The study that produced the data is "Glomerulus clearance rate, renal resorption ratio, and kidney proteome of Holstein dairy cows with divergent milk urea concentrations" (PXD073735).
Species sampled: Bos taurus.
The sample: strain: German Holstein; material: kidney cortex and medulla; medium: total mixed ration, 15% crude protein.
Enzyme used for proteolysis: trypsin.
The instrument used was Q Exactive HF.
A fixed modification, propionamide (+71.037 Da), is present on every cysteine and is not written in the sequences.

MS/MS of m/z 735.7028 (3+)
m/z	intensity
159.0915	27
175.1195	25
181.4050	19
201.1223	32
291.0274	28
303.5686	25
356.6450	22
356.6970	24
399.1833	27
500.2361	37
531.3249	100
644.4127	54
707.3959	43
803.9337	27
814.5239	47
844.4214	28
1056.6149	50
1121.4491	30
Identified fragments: 175.1195 [y1 +R], 531.3249 [y5], 644.4127 [y6 +L], 814.5239 [y8 +GL], 1056.6149 [y11 +GGQ], 844.4214 [y16++], 399.1833 [b4-H2O], 500.2361 [b5-H2O], 201.1223 [internal VT], 159.0915 [W immonium]
Proposed sequence: ETSVTPSNM[Oxidation]WGGQGLLGVSIR [strong, 90%]
Modified residues: oxidation on M9; Monoisotopic mass: 2204.0896 Da; Explained intensity: 66%; Cleavages seen: 6 of 20; Taxon: Bos taurus; Precursor neutral mass: 2204.087 Da